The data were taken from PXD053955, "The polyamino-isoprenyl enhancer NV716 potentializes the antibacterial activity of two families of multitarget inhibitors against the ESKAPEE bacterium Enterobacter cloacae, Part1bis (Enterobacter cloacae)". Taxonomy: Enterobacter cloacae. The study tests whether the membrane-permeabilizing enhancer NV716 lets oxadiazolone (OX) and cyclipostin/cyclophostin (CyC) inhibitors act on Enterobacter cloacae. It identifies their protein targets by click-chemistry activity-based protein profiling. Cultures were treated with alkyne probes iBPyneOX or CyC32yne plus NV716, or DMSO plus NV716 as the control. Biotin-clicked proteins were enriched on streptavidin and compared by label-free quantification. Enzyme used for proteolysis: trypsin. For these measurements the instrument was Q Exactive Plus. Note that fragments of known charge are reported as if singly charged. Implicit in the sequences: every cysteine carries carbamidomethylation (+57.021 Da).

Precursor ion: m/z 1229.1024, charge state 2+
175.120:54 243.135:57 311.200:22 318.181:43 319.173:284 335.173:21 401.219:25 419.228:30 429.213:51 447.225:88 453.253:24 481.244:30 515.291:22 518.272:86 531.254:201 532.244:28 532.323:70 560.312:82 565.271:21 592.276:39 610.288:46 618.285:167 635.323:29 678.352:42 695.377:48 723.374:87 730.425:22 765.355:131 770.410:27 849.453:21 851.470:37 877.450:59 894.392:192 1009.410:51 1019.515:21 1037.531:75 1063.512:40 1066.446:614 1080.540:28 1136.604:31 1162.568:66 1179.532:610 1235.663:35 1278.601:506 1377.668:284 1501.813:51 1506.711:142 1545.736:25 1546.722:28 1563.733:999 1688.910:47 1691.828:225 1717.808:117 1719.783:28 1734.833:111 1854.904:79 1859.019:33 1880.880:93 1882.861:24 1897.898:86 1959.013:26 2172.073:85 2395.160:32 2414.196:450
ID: LEFGLYK[Carbamyl]GEVVLGDEFSPDGSR
Match confidence: 90%
Mods: carbamylation on K7
Theoretical neutral mass: 2456.1860 Da
Error: +1.7 ppm
Protein match: Phosphoribosylaminoimidazole-succinocarboxamide synthase (purC, A0ABD0BS70)
Species: Enterobacter cloacae
What each peak is: 175.120 [y1], 243.135 [b2], 318.181 [internal FGL], 319.173 [y3], 335.173 [internal YK[Carbamyl]], 419.228 [a4], 429.213 [b4-H2O], 447.225 [b4], 481.244 [internal FGLY], 531.254 [y5], 560.312 [b5], 618.285 [y6], 695.377 [a6], 723.374 [b6], 765.355 [y7], 877.450 [b7-NH3], 894.392 [y8], 1063.512 [b9-NH3], 1066.446 [y10], 1080.540 [b9], 1179.532 [y11], 1278.601 [y12], 1377.668 [y13], 1506.711 [y14], 1563.733 [y15], 1717.808 [y16-NH3], 1734.833 [y16], 1880.880 [y17-NH3], 1897.898 [y17]